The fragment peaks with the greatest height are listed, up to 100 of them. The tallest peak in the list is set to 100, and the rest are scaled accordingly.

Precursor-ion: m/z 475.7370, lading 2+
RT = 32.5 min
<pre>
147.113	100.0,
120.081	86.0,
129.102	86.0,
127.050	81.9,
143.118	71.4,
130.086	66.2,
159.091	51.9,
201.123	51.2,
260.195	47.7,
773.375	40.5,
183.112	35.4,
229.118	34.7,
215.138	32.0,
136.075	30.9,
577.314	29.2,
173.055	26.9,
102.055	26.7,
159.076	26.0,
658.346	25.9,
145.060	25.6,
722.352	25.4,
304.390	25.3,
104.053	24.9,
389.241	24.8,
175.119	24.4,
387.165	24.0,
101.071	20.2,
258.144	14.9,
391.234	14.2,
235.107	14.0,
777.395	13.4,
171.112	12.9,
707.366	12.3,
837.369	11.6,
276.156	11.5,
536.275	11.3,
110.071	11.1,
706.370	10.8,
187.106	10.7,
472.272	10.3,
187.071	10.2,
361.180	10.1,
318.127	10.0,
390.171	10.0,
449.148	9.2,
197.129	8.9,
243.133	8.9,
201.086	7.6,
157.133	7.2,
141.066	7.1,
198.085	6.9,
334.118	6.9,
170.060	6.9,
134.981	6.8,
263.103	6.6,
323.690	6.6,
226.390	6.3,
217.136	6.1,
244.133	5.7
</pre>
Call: LDWM[Oxidation]LEK
Estimated probability: 99%
Other possibilities: n/a
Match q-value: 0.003 | Order taken from the database: none
Fragment assignments: Imm-E at 102.055, Imm-M at 104.053, y(1)-H2O+ at 129.102, y(1)-NH3+ at 130.086, y(1)+ at 147.113, Imm-W at 159.091, a(2)+ at 201.123, b(2)+ at 229.118, y(2)-H2O+ at 258.144, y(2)+ at 276.156, y(3)+ at 389.241, internal M[Oxidation]LE at 390.171, internal DWM[Oxidation] at 449.148, y(4)+ at 536.275, y(5)+ at 722.352, y(6)+ at 837.369

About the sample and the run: The sample was taken from Prorocentrum donghaiense. Sample details: material: cells (field phytoplankton); setting: coastal sea, dinoflagellate bloom area; extract: tryptic peptides, high-pH reversed-phase fraction. enzyme=trypsin. Spectra were recorded on Q Exactive HF using HCD fragmentation.